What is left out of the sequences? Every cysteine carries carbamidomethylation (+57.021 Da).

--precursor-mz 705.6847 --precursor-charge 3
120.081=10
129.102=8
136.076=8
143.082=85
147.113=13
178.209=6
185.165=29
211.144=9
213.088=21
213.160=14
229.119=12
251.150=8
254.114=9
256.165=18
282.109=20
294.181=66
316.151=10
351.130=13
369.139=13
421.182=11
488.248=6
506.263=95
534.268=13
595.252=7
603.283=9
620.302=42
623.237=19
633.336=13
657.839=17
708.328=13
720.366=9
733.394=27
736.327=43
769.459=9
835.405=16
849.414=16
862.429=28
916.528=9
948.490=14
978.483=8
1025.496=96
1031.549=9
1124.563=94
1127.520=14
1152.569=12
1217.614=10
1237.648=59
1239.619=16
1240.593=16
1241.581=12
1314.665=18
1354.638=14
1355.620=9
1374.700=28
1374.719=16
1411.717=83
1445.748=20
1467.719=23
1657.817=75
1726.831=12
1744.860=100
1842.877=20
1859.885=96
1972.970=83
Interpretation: [Carbamyl]-VLDSPDAHLVYELNPDFK
Confidence: 0.80
Observed mass: 2114.032 Da
Peaks accounted for: {"y15": 1744.860, "y16": 1859.885, "y8": 1025.496, "y4": 506.263, "y9": 1124.563, "b1": 143.082, "y17": 1972.970, "y14": 1657.817, "y2": 294.181, "y10": 1237.648, "y5": 620.302, "internal-LV-28": 185.165, "y7": 862.429, "y11": 1374.700, "y6": 733.394, "internal-PD": 213.088, "y16-17": 1842.877, "y12": 1445.748, "b2": 256.165, "internal-LV": 213.160, "internal-PDAHL": 534.268, "internal-PDAHLV": 633.336, "y1": 147.113, "internal-LD": 229.119, "y15-18": 1726.831, "internal-PDAH": 421.182, "internal-LDS": 316.151, "F immonium": 120.081, "y5-17": 603.283, "y1-18": 129.102, "y17-17^2+": 978.483, "internal-HL": 251.150, "Y immonium": 136.076, "y4-18": 488.248}

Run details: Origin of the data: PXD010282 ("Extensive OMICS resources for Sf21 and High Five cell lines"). Species in the dataset: Spodoptera frugiperda and Trichoplusia ni. The sample: strain: High Five; material: cells; extract: tryptic peptides, high pH reversed-phase prefractionated; method: MaxQuant Andromeda peak list, HCD FTMS. enzyme=trypsin. Processing: isotope clusters collapsed and converted to charge 1; other peaks left as measured.